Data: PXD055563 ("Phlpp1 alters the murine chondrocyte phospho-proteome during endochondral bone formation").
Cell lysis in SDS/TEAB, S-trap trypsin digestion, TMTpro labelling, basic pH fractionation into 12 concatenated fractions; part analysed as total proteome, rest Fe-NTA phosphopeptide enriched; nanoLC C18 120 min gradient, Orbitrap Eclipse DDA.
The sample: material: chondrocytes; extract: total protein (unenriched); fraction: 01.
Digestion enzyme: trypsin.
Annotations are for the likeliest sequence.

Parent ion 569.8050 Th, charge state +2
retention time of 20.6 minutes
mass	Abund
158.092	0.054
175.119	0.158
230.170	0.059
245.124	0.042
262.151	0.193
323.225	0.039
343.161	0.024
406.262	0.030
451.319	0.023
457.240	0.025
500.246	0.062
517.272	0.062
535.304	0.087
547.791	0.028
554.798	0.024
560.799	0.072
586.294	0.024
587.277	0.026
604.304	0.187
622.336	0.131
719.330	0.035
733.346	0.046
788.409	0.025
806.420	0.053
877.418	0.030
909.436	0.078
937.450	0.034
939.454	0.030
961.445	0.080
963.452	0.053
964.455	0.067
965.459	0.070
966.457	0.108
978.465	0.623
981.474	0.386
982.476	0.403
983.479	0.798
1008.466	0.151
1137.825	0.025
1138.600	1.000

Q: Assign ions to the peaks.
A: y1 +R at 175.12, y2 +S at 262.15, y5 +PSA at 517.27, y6 +S at 604.30, y7 +E at 733.35, b1 +(+304.21)-T at 406.26, b2 +E at 535.30, b3 +S at 622.34, b5 +PS at 806.42, y1-NH3 at 158.09, y2-NH3 at 245.12, y5-NH3 at 500.25, y6-H2O at 586.29, y6-NH3 at 587.28, b5-H2O at 788.41, p-H2O++ at 560.80, p at 1138.60, int. SPSA at 343.16

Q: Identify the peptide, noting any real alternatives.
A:
1. (+304.21)-TESPSASR 0.99

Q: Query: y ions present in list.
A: y1, y2, y5, y6 and y7.